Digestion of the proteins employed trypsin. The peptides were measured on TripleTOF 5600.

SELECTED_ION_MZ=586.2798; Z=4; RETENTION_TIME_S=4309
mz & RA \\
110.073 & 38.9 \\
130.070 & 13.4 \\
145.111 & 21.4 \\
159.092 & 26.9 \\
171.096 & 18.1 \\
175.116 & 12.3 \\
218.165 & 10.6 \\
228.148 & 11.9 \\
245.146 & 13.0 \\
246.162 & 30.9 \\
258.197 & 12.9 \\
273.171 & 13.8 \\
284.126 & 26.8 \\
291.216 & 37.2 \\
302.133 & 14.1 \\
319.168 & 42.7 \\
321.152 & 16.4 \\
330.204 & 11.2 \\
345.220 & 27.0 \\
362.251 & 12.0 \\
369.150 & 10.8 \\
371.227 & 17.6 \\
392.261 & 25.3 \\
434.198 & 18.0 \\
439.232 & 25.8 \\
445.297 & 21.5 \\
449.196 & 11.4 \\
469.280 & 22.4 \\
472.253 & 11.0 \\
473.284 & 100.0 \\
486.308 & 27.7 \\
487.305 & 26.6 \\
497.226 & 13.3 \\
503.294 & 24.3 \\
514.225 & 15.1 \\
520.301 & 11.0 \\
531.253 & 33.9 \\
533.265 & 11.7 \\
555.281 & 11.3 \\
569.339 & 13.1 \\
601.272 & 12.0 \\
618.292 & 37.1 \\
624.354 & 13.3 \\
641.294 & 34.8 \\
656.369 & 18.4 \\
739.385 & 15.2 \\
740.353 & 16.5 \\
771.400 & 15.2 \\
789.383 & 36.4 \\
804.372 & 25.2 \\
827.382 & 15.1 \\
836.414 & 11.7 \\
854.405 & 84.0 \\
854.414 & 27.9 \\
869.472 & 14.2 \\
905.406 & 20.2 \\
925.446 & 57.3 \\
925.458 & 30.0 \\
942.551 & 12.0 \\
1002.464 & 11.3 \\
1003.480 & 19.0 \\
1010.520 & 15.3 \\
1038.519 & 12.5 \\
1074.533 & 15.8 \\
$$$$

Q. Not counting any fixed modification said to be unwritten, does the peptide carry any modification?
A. Yes, it has an iTRAQ 4-plex tag on the N-terminus.

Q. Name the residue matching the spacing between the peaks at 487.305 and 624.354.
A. For a gap of 137.049, the match is histidine (H), with residue mass 137.059.

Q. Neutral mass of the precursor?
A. Multiplying (m/z − 1.00728) by 4 gives a neutral mass of 2341.090 Da.

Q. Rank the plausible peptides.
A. [+144.1021]-QLTHDDAINTSPTWSPDGSR
Posterior probability: 99%

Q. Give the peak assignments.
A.
- b14-NH3++, 854.41
- b7, 925.45
- y3, 319.17
- imm H, 110.07
- y6, 618.29
- y5, 531.25
- b6, 854.41
- imm W, 159.09
- b3, 487.31
- y7, 804.37
- b3-H2O, 469.28
- y8, 905.41
- b17-H2O++, 1003.48
- y4, 434.20
- b5, 739.39
- y5-NH3, 514.23
- b1, 273.17
- b4, 624.35
- b8, 1038.52
- y1, 175.12
- b6-H2O, 836.41
- y9, 1002.46

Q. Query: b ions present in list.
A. b1, b3, b4, b5, b6, b7 and b8.